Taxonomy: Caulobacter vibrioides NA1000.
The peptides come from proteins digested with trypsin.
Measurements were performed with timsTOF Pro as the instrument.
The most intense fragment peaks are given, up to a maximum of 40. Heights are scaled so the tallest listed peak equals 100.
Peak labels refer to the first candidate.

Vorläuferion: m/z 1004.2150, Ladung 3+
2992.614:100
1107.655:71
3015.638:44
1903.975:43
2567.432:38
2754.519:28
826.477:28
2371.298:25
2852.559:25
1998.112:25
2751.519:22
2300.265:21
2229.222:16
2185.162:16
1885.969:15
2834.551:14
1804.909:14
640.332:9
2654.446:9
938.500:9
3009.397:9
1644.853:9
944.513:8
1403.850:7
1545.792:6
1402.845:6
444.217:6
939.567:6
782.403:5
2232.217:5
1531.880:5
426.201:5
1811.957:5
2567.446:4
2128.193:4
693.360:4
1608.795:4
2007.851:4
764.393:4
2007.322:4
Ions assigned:
1107.66	y10
1903.98	b19
2567.43	y24
826.48	y7
2371.30	y22
2852.56	y27
2751.52	y26
2300.27	y21
2229.22	y20
2185.16	b22
1885.97	b19-H2O
2834.55	y27-H2O
1804.91	b18
640.33	b7
2654.45	y25
1403.85	y13 M+1
1402.85	y13
444.22	b5
939.57	y8
782.40	b9
1531.88	y14
426.20	b5-H2O
2128.19	y19
693.36	b8-H2O
1608.80	b16
764.39	b9-H2O
Proposed sequence: TGTPSPVAATEPVRDEPVVPAIPETPVRK [confident]
Mods: none | Elemental formula: C133H220N36O43 | Calculated mass: 3009.6135 Da | Mass error: +3.2 ppm | Source protein: NADH-quinone oxidoreductase subunit D (nuoD, A0A0H3C9C5) | Position in protein: 2-30 | Protein's organism: Caulobacter vibrioides | Neutral mass: 3009.623 Da